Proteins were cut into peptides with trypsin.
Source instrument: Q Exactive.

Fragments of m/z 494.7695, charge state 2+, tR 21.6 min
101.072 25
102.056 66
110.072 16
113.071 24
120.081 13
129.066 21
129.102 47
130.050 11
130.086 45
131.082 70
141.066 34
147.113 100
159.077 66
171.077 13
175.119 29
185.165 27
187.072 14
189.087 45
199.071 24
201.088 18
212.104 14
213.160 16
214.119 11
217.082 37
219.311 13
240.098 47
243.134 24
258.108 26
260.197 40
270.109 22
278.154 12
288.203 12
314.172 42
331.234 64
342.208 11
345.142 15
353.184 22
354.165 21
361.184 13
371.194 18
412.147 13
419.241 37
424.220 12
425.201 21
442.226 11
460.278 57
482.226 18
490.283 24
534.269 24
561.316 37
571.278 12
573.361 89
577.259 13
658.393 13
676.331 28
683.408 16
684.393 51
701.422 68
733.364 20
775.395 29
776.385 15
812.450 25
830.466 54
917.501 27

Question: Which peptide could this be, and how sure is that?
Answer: ASEQLEAIK
Confidence: near certain

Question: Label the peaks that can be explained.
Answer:
101.072 imm. Q
102.056 imm. E
129.102 y1-H2O
130.086 y1-NH3
131.082 a2
141.066 b2-H2O
147.113 y1
159.077 b2
189.087 internal-SE-CO
199.071 internal-SE-H2O
201.088 internal-EA
217.082 internal-SE
240.098 internal-EQ-H2O
243.134 internal-LE
258.108 internal-EQ
260.197 y2
270.109 b3-H2O
314.172 internal-LEA
331.234 y3
342.208 y6-H2O++
345.142 internal-SEQ
353.184 internal-EQL-H2O
371.194 internal-EQL
460.278 y4
573.361 y5
683.408 y6-H2O
684.393 y6-NH3
701.422 y6
812.450 y7-H2O
830.466 y7
917.501 y8
Likely co-fragmented peptide: VIVVTDGER, charge 2, m/z 494.28; its peaks: y1 175.119, b2 213.160, y3 361.184, y5 577.259, y6 676.331, y7 775.395